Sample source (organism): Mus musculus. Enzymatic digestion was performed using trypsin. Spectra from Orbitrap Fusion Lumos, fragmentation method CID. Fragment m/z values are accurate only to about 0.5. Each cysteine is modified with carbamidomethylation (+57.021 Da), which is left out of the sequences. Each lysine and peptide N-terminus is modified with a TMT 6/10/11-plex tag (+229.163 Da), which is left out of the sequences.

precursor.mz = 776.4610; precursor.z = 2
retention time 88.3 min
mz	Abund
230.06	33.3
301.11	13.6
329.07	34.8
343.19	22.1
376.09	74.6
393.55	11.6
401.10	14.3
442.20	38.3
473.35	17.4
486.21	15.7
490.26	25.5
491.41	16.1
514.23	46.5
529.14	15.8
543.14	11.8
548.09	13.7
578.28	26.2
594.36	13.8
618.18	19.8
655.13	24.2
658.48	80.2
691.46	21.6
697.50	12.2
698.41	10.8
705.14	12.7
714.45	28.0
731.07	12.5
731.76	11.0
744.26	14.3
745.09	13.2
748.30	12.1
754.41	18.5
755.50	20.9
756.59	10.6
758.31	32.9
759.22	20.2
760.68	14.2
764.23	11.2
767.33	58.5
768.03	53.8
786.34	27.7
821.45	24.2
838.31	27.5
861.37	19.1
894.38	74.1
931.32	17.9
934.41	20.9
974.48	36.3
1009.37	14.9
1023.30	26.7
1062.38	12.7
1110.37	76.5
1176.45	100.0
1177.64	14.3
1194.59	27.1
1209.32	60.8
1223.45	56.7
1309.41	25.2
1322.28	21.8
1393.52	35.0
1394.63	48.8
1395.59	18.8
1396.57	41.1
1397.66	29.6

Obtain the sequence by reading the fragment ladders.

Precursor m/z = 776.4610, charge = 2+, neutral mass = 1550.907 Da.

y series read C-terminus first; origin at water plus a proton (19.018):
y1 376.09: +357.07 = K(+229.16)
y3 578.28: +202.19 = perhaps A + M, or D + S, or T + T (order unknown)
y4 691.46: +113.18 = L/I
y5 838.31: +146.85 = F
y7 1023.30: +184.99 = perhaps A + N, or G + Q (order unknown)
y8 1110.37: +87.07 = S
y9 1223.45: +113.08 = L/I
From the final y ion to the full peptide (MH+): 328.46 = V with the terminal +229.16

From a start of one proton (1.007), the b ions read from the N-terminal end:
b1 329.07: +328.06 = V with the terminal +229.16
b2 442.20: +113.13 = L/I
b3 529.14: +86.94 = S
b5 714.45: +185.31 = perhaps A + N, or G + Q (order unknown)
b6 861.37: +146.92 = F
b7 974.48: +113.11 = L/I
b9 1176.45: +201.97 = perhaps A + M, or D + S, or T + T (order unknown)
How far from the last b ion to MH+ minus water? 357.45 = K(+229.16)

Result: VLS[185.31 Da]FL[201.97 Da]K, incomplete where a mass is shown. I and L are not distinguished.

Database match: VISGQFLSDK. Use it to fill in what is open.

GQ accounts for the 185.31 gap (calc. 185.080).
SD accounts for the 201.97 gap (calc. 202.059).
Its calculated mass is 1550.907 Da, and the precursor gives 1550.907.

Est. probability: 99%
Fragment ions:
- a1+, 301.11
- b1+, 329.07
- y1+, 376.09
- b2+, 442.20
- b3+, 529.14
- y3+, 578.28
- y4+, 691.46
- b5+, 714.45
- parent-H2O++, 767.33
- y5+, 838.31
- b6+, 861.37
- b7+, 974.48
- y7+, 1023.30
- y8+, 1110.37
- b9+, 1176.45
- b9+ isotope, 1177.64
- y9+, 1223.45